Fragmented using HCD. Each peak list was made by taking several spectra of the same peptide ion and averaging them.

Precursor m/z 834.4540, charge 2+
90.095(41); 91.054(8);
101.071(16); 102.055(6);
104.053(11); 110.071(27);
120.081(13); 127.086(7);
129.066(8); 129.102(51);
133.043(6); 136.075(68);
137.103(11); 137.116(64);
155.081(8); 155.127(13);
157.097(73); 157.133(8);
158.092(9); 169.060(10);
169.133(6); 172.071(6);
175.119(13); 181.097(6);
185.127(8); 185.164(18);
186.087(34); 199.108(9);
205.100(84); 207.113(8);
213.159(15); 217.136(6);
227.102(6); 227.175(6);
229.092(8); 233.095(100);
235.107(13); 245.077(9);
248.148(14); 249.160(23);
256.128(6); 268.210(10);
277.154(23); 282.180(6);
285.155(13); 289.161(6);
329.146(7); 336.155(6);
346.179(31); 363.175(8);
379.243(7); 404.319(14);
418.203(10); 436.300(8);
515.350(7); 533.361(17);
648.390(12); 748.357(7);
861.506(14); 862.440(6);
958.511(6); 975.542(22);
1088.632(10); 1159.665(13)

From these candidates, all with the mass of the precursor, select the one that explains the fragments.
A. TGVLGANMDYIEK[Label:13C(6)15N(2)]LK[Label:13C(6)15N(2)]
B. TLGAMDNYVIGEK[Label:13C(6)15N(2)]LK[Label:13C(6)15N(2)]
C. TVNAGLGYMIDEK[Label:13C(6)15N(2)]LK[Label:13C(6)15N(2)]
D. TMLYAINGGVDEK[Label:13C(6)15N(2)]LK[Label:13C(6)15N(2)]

D
Matched b and y ions by option: 4 for A, 4 for B, 5 for C and 11 for D.

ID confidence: 0.99
Peak identities: imm. E (102.06), imm. M (104.05), imm. Y (136.08), y1-H2O+ (137.12), y1+ (155.13), a2+ (205.10), NGG internal (229.09), b2+ (233.10), y2+ (268.21), ING internal (285.16), GGVD internal (329.15), b3+ (346.18), EK[Label:13C(6)15N(2)]L internal (379.24), y3+ (404.32), y4-H2O+ (515.35), y4+ (533.36), y5+ (648.39), y8+ (861.51), y9-NH3+ (958.51), y9+ (975.54), y10+ (1088.63), y11+ (1159.67)